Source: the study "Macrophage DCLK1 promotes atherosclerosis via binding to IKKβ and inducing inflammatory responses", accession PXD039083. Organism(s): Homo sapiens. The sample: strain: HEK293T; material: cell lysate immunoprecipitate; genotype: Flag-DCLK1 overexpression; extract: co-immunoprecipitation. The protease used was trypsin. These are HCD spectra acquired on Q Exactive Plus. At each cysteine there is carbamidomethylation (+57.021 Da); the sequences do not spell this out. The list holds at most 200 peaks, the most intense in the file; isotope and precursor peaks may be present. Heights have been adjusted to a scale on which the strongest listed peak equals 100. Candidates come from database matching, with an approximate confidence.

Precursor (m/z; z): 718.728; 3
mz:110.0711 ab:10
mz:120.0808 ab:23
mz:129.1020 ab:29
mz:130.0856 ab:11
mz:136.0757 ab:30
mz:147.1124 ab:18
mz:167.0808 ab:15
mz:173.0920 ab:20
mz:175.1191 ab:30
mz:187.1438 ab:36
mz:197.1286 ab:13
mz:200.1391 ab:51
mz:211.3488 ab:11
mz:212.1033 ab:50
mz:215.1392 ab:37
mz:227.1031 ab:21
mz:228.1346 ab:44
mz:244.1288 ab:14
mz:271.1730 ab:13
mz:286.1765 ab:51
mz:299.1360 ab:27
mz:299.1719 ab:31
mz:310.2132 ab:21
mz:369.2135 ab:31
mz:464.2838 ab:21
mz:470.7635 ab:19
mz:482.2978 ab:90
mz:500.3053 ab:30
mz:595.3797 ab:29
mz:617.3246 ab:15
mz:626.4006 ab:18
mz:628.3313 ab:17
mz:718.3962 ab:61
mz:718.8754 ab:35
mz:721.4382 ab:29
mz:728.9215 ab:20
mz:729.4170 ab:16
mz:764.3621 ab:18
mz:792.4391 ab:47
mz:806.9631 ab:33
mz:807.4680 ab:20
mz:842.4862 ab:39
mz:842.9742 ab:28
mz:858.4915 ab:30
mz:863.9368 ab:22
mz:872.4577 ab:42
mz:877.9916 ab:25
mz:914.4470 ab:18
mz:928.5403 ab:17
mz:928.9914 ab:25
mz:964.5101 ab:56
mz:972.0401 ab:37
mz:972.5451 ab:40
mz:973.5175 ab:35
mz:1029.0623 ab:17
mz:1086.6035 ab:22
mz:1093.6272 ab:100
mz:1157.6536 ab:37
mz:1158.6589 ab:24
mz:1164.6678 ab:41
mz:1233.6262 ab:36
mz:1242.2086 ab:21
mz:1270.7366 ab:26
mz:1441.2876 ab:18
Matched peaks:
110.0711	imm H
120.0808	imm F
175.1191	y1
200.1391	y3-NH3++
212.1033	b2
228.1346	int AGV
244.1288	int TAA
286.1765	int VSV
299.1360	b3
299.1719	int AAGV
721.4382	y6
728.9215	y13++
729.4170	y13++ isotope
806.9631	y15++
807.4680	y15++ isotope
842.4862	y16++
858.4915	y7
877.9916	y17++
928.5403	y18++
972.0401	y19++
972.5451	y19++ isotope
973.5175	y8
1029.0623	y20++
1086.6035	y9
1157.6536	y10
1158.6589	y10 isotope
1270.7366	y11
Putative peptide: PNSTAAGVSVIALDHGFTIKR - 99%
Share of listed intensity explained: 42%